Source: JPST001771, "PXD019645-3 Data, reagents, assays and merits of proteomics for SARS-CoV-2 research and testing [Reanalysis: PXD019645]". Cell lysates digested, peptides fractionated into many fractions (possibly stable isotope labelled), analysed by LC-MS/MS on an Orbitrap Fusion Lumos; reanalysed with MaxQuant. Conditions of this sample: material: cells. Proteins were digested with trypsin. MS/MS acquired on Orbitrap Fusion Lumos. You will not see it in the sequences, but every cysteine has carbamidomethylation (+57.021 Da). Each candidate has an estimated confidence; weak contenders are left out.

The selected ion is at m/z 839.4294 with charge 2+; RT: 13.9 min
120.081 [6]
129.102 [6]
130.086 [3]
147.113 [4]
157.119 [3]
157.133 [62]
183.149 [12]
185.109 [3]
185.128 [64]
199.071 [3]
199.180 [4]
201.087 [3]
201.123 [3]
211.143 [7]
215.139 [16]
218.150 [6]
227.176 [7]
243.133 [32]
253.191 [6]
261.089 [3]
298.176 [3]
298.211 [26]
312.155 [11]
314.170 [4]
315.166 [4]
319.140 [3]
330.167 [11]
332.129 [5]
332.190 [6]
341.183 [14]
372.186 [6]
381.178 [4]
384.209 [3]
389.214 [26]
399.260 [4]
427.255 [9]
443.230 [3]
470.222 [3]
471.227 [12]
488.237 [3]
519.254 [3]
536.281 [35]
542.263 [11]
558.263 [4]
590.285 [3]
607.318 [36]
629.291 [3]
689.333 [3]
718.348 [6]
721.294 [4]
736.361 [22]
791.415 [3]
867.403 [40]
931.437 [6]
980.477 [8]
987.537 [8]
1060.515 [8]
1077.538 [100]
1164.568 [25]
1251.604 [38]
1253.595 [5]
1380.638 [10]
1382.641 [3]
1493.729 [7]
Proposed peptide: AILESSPIMEAFGNAK [0.99]
Mods: none
Elemental formula: C74H120N18O24S
Calculated mass: 1676.8444 Da
Error: -0.1 ppm
Share of listed intensity explained: 89%
Cleavages seen: 14 of 15
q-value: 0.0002
Annotation:
120.081 [6] imm F
129.102 [6] y1-H2O
130.086 [3] y1-NH3
147.113 [4] y1
157.119 [3] unassigned
157.133 [62] a2
183.149 [12] int. PI-CO
185.109 [3] unassigned
185.128 [64] b2
199.071 [3] unassigned
199.180 [4] int. IL-CO
201.087 [3] int. EA
201.123 [3] y2-NH3
211.143 [7] int. PI
215.139 [16] int. LE-CO
218.150 [6] y2
227.176 [7] int. IL
243.133 [32] int. LE
253.191 [6] unassigned
261.089 [3] int. ME
298.176 [3] int. SPI
298.211 [26] b3
312.155 [11] int. LES-H2O
314.170 [4] unassigned
315.166 [4] y3-NH3
319.140 [3] int. FGN
330.167 [11] int. LES
332.129 [5] int. MEA
332.190 [6] y3
341.183 [14] unassigned
372.186 [6] y4-NH3
381.178 [4] unassigned
384.209 [3] unassigned
389.214 [26] y4
399.260 [4] a4
427.255 [9] b4
443.230 [3] unassigned
470.222 [3] unassigned
471.227 [12] int. PIME
488.237 [3] unassigned
519.254 [3] y5-NH3
536.281 [35] y5
542.263 [11] int. PIMEA
558.263 [4] unassigned
590.285 [3] y6-NH3
607.318 [36] y6
629.291 [3] unassigned
689.333 [3] int. PIMEAF
718.348 [6] y7-H2O
721.294 [4] unassigned
736.361 [22] y7
791.415 [3] unassigned
867.403 [40] y8
931.437 [6] unassigned
980.477 [8] y9
987.537 [8] unassigned
1060.515 [8] y10-NH3
1077.538 [100] y10
1164.568 [25] y11
1251.604 [38] y12
1253.595 [5] unassigned
1380.638 [10] y13
1382.641 [3] unassigned
1493.729 [7] y14